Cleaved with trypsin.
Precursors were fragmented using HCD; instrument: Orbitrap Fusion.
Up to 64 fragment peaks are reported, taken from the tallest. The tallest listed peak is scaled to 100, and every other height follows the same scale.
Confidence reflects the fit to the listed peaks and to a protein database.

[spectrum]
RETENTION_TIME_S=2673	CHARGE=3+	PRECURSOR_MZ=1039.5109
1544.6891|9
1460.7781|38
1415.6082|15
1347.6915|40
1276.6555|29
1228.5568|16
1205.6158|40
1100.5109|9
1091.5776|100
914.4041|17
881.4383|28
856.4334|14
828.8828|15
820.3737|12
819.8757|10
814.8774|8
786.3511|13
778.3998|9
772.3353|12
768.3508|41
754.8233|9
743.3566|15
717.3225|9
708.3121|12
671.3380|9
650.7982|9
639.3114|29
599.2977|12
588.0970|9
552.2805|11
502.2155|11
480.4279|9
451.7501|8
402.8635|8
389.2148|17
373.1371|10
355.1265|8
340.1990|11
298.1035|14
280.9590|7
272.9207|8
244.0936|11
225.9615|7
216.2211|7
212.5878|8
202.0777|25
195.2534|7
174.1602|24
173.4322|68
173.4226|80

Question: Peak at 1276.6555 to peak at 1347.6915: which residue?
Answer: Observed 71.0360, residue mass 71.0371, matched to alanine (A).

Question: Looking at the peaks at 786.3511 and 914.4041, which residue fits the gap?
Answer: The distance between the peaks is 128.0530, which fits the residue mass of glutamine (Q), 128.0586.

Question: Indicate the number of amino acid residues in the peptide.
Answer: 29 residues long.

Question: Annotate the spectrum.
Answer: 389.21 = y(4) | 552.28 = y(5) +Y | 639.31 = y(6) +S | 768.35 = y(7) +E | 881.44 = y(8) +L | 1091.58 = y(10) +PL | 1205.62 = y(11) +N | 1276.66 = y(12) +A | 1347.69 = y(13) +A | 1460.78 = y(14) +I | 786.35 = b(7) | 914.40 = b(8) +Q | 650.80 = b(12)(2+) | 1415.61 = b(13) +D | 708.31 = b(13)(2+) | 772.34 = b(14)(2+) +Q | 828.88 = b(15)(2+) +I | 298.10 = b(3)-H2O | 819.88 = b(15)-H2O(2+) | 820.37 = b(15)-NH3(2+) | 244.09 = int DQ | 340.20 = int PNK | 355.13 = int EDQ-H2O | 373.14 = int EDQ | 599.30 = int PNKMQ

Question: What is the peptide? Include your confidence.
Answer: EADPNKMQGSLEDQIIAANPLLESYGNAK
Estimated probability: 0.99

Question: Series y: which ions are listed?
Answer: y4, y5, y6, y7, y8, y10, y11, y12, y13 and y14.

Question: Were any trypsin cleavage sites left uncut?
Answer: It contains 1, located after K6.